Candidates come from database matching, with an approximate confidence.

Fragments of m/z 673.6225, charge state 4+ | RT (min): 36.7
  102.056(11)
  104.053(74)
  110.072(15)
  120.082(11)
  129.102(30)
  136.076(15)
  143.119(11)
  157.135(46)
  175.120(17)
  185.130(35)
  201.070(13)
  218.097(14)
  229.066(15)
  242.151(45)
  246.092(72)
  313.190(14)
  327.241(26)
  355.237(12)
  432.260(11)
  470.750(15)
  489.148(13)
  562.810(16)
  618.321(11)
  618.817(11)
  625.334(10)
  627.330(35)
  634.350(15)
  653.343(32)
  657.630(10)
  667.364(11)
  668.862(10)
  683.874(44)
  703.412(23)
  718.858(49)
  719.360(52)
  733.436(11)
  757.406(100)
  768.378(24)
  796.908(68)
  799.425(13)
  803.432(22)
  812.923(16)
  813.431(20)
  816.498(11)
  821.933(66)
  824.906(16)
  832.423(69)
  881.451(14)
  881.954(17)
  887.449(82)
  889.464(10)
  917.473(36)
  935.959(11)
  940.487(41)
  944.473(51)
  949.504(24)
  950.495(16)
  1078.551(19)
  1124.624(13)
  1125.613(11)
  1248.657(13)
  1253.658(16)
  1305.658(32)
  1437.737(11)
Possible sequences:
1) GLAALGPEPLEQEFTPDVLRNRLR	about even, 55%
Peak identities: b3 at 242.151, b13 at 1305.658, y1 at 175.120, b4 at 313.190, a2 at 143.119, imm(E) at 102.056, imm(F) at 120.082

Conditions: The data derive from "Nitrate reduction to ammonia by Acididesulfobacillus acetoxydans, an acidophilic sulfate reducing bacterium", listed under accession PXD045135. The sample analysed here came from Acididesulfobacillus acetoxydans. Sample conditions: strain: DSM 29876; material: cells; medium: anoxic basal medium with glycerol and yeast extract; time: mid-exponential phase; treatment: nitrate as electron acceptor (20 mM nitrate). Digestion: trypsin. The fragmentation method was HCD, and the measurements were made on Orbitrap Exploris 480.